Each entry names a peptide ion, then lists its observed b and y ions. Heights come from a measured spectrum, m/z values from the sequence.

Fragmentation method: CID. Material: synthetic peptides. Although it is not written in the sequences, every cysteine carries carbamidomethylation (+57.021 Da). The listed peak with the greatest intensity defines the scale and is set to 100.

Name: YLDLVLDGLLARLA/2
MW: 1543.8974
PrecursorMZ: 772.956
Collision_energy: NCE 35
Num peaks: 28
277.1547 1 b2
357.2371 1 y7 2+
359.2401 10 y3
392.1816 4 b3
430.2773 10 y4
471.2926 66 y9 2+
505.2657 5 b4
543.3613 25 y5
577.3688 4 y11 2+
604.3341 7 b5
634.8823 4 y12 2+
656.4454 54 y6
671.8901 80 b12 2+
713.4669 17 y7
717.4182 11 b6
728.4321 100 b13 2+
828.4938 7 y8
832.4451 5 b7
889.4666 2 b8
941.5778 12 y9
1002.5506 7 b9
1040.6462 5 y10
1115.6346 7 b10
1153.7303 1 y11
1186.6718 6 b11
1268.7573 1 y12
1342.7729 7 b12
1381.8413 1 y13

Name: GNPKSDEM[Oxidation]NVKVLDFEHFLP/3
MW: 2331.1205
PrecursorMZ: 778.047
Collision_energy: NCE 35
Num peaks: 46
229.1547 2 y2
242.6293 1 b5 2+
257.1446 1 y4 2+
269.1244 1 b3
376.2231 1 y3
395.2001 1 y6 2+
397.2194 1 b4
438.1818 2 b8 2+
484.2514 1 b5
495.2033 8 b9 2+
509.2556 3 y8 2+
513.2820 3 y4
544.7375 25 b10 2+
558.7899 1 y9 2+
599.2784 7 b6
608.7850 2 b11 2+
622.8373 1 y10 2+
642.3246 9 y5
658.3192 10 b12 2+
672.3715 7 y11 2+
714.8612 10 b13 2+
728.3210 15 b7
729.3930 6 y12 2+
772.3747 1 b14 2+
789.3930 10 y6
802.9107 5 y13 2+
845.9089 5 b15 2+
867.4320 9 y14 2+
875.3564 4 b8
904.4199 3 y7
910.4302 40 b16 2+
968.4615 10 y16 2+
978.9597 39 b17 2+
989.3993 6 b9
1017.5040 5 y8
1032.5089 1 y17 2+
1052.4939 70 b18 2+
1088.4677 16 b10
1109.0359 100 b19 2+
1116.5724 3 y9
1216.5626 2 b11
1244.6674 1 y10
1343.7358 2 y11
1543.7421 1 b14
1690.8105 1 b15
1819.8531 1 b16

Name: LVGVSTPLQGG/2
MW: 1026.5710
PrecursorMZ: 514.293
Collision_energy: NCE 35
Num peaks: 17
213.1598 16 b2
261.1194 12 y3
270.1812 11 b3
369.2496 15 b4
374.2034 6 y4
456.2816 25 b5
471.2562 100 y5
557.3293 62 b6
572.3038 21 y6
654.3821 7 b7
659.3359 13 y7
758.4043 7 y8
767.4662 20 b8
815.4258 53 y9
895.5247 23 b9
914.4942 3 y10
952.5462 1 b10

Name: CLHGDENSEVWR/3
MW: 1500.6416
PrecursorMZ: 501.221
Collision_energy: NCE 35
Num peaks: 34
175.1190 11 y1
181.1028 1 y2 2+
206.0941 1 b3 2+
230.6370 5 y3 2+
274.1220 4 b2
292.1183 4 b5 2+
295.1583 3 y4 2+
338.6743 14 y5 2+
356.6396 10 b6 2+
361.1983 54 y2
395.6957 13 y6 2+
411.1809 6 b3
413.6610 45 b7 2+
457.1771 52 b8 2+
460.2170 100 y7 2+
460.2667 100 y3
468.2024 13 b4
517.7305 3 y8 2+
521.6984 48 b9 2+
546.2413 7 y9 2+
571.2325 21 b10 2+
583.2293 11 b5
589.3093 36 y4
614.7707 6 y10 2+
664.2722 6 b11 2+
671.3127 5 y11 2+
676.3413 20 y5
712.2719 12 b6
790.3842 7 y6
826.3148 15 b7
913.3469 3 b8
919.4268 1 y7
1042.3894 3 b9
1141.4579 1 b10

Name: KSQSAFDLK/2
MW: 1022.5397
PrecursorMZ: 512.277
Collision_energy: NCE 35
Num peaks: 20
147.1128 2 y1
216.1161 2 b4 2+
216.1343 2 b2
260.1969 66 y2
297.1683 1 y5 2+
325.1689 1 b6 2+
344.1928 1 b3
375.2238 2 y3
404.7136 1 y7 2+
431.2249 1 b4
439.2243 3 b8 2+
448.2296 6 y8 2+
522.2922 3 y4
593.3293 2 y5
649.3304 2 b6
680.3614 7 y6
764.3574 100 b7
808.4199 4 y7
877.4414 13 b8
895.4520 35 y8

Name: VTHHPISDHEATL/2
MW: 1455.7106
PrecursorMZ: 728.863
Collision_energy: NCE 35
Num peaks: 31
233.1496 1 y2
304.1867 1 y3
338.1823 12 b3
343.1612 1 y6 2+
343.1927 1 b6 2+
433.2293 2 y4
443.2193 1 y8 2+
444.2221 2 b8 2+
475.2412 33 b4
512.7516 16 b9 2+
560.2751 5 y10 2+
570.2882 15 y5
572.2939 2 b5
577.2729 50 b10 2+
612.7914 100 b11 2+
628.8046 35 y11 2+
663.3153 74 b12 2+
679.3284 16 y12 2+
685.3151 19 y6
685.3780 19 b6
772.3472 14 y7
772.4100 14 b7
885.4312 2 y8
887.4370 22 b8
982.4840 82 y9
1024.4958 12 b9
1119.5430 23 y10
1153.5385 4 b10
1224.5756 3 b11
1256.6018 1 y11
1325.6233 1 b12

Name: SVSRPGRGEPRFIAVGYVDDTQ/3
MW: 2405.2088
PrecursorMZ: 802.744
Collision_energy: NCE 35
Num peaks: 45
248.1241 1 y2
363.1510 1 y3
370.7117 2 b7 2+
399.2225 1 b8 2+
430.2408 1 b4
463.7438 21 b9 2+
478.1780 1 y4
512.2701 1 b10 2+
527.2936 1 b5
577.2464 1 y5
584.3151 1 b6
590.3207 2 b11 2+
663.8549 1 b12 2+
692.3488 1 y12 2+
720.3969 100 b13 2+
740.3098 1 y6
740.4162 1 b7
740.8752 1 y13 2+
755.9155 1 b14 2+
797.3312 1 y7
797.4377 1 b8
805.3965 1 y14 2+
805.4497 1 b15 2+
833.9072 2 y15 2+
833.9604 2 b16 2+
896.3996 1 y8
915.4921 3 b17 2+
926.4802 1 b9
940.4685 1 y17 2+
965.0263 3 b18 2+
967.4367 1 y9
988.9949 4 y18 2+
1022.5398 5 b19 2+
1023.5330 1 b10
1080.0532 2 b20 2+
1080.5208 2 y10
1130.5771 2 b21 2+
1179.6342 1 b11
1227.5892 1 y11
1326.7025 1 b12
1383.6903 1 y12
1480.7430 5 y13
1666.8071 1 y15
1666.9136 1 b16
1929.0453 1 b18

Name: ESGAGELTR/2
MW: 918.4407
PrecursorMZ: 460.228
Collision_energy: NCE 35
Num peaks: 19
175.1190 18 y1
217.0819 3 b2
274.1034 1 b3
276.1666 61 y2
288.1610 1 y5 2+
323.6796 2 y6 2+
345.1405 5 b4
352.1903 14 y7 2+
389.2507 100 y3
395.7063 2 y8 2+
402.1619 2 b5
518.2933 19 y4
531.2045 2 b6
575.3148 86 y5
644.2886 1 b7
646.3519 4 y6
703.3734 11 y7
745.3363 2 b8
790.4053 1 y8

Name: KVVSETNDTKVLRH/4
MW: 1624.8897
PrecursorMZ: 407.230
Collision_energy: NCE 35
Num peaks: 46
142.4255 1 y3 3+
156.0768 5 y1
164.1232 1 b3 2+
207.6392 1 b4 2+
213.1346 2 y3 2+
218.1466 1 y5 3+
228.1707 4 b2
251.8292 3 y6 3+
262.6688 14 y4 2+
272.1605 3 b5 2+
312.1779 3 y2
322.6843 12 b6 2+
327.2391 30 b3
328.1858 17 y8 3+
361.8683 62 y9 3+
377.2401 65 y6 2+
379.7058 4 b7 2+
414.2711 9 b4
425.2619 9 y3
433.8932 6 y11 3+
434.7536 52 y7 2+
437.2193 2 b8 2+
466.9160 6 y12 3+
490.9473 21 b13 3+
491.7751 87 y8 2+
499.9388 9 y13 3+
524.3303 10 y4
542.2989 100 y9 2+
543.3137 56 b5
551.7906 1 b10 2+
601.3248 3 b11 2+
606.8202 10 y10 2+
644.3614 5 b6
650.3362 8 y11 2+
652.4253 1 y5
657.8668 1 b12 2+
699.8704 1 y12 2+
735.9174 1 b13 2+
749.4046 1 y13 2+
753.4730 1 y6
758.4043 1 b7
868.4999 1 y7
873.4312 1 b8
974.4789 1 b9
982.5428 1 y8
1102.5739 1 b10

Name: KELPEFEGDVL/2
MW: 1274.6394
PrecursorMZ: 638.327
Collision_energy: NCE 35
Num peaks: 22
231.1703 3 y2
258.1448 3 b2
299.1658 1 b5 2+
346.1973 1 y3
371.2289 38 b3
403.2187 4 y4
437.2213 1 b7 2+
468.2816 1 b4
523.2455 11 b9 2+
532.2613 7 y5
572.7797 100 b10 2+
597.3243 11 b5
679.3297 7 y6
744.3926 12 b6
808.3723 1 y7
873.4352 18 b7
905.4251 39 y8
930.4567 2 b8
1018.5092 3 y9
1045.4836 20 b9
1144.5521 15 b10
1147.5518 1 y10

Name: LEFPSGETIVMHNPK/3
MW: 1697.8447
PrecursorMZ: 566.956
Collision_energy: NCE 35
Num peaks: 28
179.6079 1 y3 2+
243.1339 28 b2
244.1656 3 y2
248.1373 1 y4 2+
313.6576 1 y5 2+
358.2085 2 y3
363.1918 1 y6 2+
390.2024 9 b3
470.2577 2 y8 2+
487.2551 1 b4
495.2674 1 y4
574.2871 1 b5
606.8057 5 y11 2+
626.3079 1 y5
631.3086 1 b6
655.3321 100 y12 2+
671.3290 1 b12 2+
725.3763 1 y6
760.3512 1 b7
776.8768 1 b14 2+
793.3876 21 y14 2+
838.4604 1 y7
861.3989 1 b8
939.5081 1 y8
974.4829 1 b9
1068.5507 1 y9
1073.5514 1 b10
1212.6041 1 y11